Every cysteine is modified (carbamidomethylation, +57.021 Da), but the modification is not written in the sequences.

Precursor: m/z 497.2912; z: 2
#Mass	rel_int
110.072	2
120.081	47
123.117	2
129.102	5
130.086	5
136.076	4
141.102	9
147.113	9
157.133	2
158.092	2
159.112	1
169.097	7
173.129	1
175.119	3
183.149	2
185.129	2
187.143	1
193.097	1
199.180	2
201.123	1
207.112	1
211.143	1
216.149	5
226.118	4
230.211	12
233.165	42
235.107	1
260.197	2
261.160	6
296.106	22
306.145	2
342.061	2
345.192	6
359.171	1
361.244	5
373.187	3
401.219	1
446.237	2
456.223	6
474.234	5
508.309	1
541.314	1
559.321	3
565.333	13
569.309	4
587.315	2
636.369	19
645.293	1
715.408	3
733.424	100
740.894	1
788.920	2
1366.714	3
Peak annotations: 120.08: Imm-F, 129.10: y(1)-H2O, 130.09: y(1)-NH3, 141.10: int. PA-CO, 147.11: y(1), 169.10: int. PA, 226.12: int. PAG, 233.17: a(2), 260.20: y(2), 261.16: b(2), 306.15: int. GFT, 361.24: y(3), 373.19: int. FPAG, 474.23: int. PAGFT, 508.31: y(4), 565.33: y(5), 587.32: int. PAGFTL, 636.37: y(6), 715.41: y(7)-H2O, 733.42: y(7)
Candidate sequences:
1) LFPAGFTLK (prob. 0.99)
Elemental formula: C50H76N10O11 | Monoisotopic mass: 992.5695 Da | Mass error: -1.7 ppm | Bonds covered: 7 of 8 | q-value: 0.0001 | Order not fixed by the main ion series: L1-F2

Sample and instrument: This one is from Danio rerio. Conditions of this sample: material: larval heads. Digest: trypsin. The data come from Q Exactive. The software merged each recognised isotope cluster into one peak at charge 1.